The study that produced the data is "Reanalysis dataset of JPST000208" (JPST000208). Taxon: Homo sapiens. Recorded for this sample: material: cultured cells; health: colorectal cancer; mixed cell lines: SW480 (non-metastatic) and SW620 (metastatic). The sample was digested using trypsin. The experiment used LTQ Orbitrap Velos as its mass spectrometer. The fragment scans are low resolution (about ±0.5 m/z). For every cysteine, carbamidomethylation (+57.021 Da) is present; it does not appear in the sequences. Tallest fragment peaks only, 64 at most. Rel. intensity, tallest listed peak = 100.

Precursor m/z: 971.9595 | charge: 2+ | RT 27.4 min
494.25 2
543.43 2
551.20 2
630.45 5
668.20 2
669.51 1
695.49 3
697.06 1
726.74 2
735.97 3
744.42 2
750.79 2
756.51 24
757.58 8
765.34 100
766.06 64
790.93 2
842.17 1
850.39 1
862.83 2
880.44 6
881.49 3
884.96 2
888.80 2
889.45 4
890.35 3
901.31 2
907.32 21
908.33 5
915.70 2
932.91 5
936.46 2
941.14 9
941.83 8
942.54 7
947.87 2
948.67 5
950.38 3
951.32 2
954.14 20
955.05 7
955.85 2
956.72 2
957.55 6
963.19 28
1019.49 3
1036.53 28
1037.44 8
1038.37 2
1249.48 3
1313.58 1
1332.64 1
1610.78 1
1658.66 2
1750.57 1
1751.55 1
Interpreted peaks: 543.43 = y5, 630.45 = y6, 1036.53 = y9, 765.34 = y14^2+, 551.20 = b6, 695.49 = b8, 907.32 = b10, 1313.58 = b13, 1610.78 = b16, 884.96 = b18^2+, 1019.49 = y9-NH3, 756.51 = y14-H2O^2+, 889.45 = b10-H2O, 963.19 = parent-H2O^2+, 908.33 = b10 M+1, 1037.44 = y9 M+1
Sequence: (+42.01)-AAGGDHGSPDSYRSPLASR (firm)
PTMs: acetylation on the N-terminus; Formula: C80H123N27O30; Calculated monoisotopic mass: 1941.8929 Da; Mass error: +5.9 ppm; Matched intensity: 54%; Source protein: Adenylosuccinate lyase (ADSL, P30566); Location: 2-20; Order taken from the database: A1-D5, G7-S8, P9-D10, S11-R13, P15-L16, A17-S18